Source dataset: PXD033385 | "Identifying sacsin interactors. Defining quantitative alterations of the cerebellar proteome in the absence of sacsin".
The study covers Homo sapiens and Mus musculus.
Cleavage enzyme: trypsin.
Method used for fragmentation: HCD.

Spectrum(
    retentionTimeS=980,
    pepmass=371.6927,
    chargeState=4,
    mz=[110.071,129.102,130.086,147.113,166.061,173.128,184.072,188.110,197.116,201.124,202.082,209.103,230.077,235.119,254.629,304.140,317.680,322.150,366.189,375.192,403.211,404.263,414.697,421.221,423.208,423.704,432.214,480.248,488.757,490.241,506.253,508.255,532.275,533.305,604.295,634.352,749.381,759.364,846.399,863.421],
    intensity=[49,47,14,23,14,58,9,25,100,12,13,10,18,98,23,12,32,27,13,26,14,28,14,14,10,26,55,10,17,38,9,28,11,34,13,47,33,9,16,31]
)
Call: PHSVSLNDTETRK, probability 99%
Modifications: none; Intensity explained: 81%; Bond coverage: 10 of 12; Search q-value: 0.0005; Order not fixed by the main ion series: P1-H2, T11-R12
Fragment annotation: y1 (147.113), y3 (404.263), y4 (533.305), y5 (634.352), y5^2 (317.680), y6 (749.381), y6^2 (375.192), y7 (863.421), y7^2 (432.214), y8^2 (488.757), y9^2 (532.275), b2 (235.119), b3 (322.150), b4 (421.221), b5 (508.255), b5^2 (254.629), y1-18 (129.102), y1-17 (130.086), y6-18^2 (366.189), y7-17 (846.399), y7-18^2 (423.208), y7-17^2 (423.704), y8-17^2 (480.248), b3-18 (304.140), b4-18 (403.211), b5-18 (490.241), internal SL-28 (173.128), internal SL (201.124), internal ND-28 (202.082), internal ND (230.077), immonium H (110.071)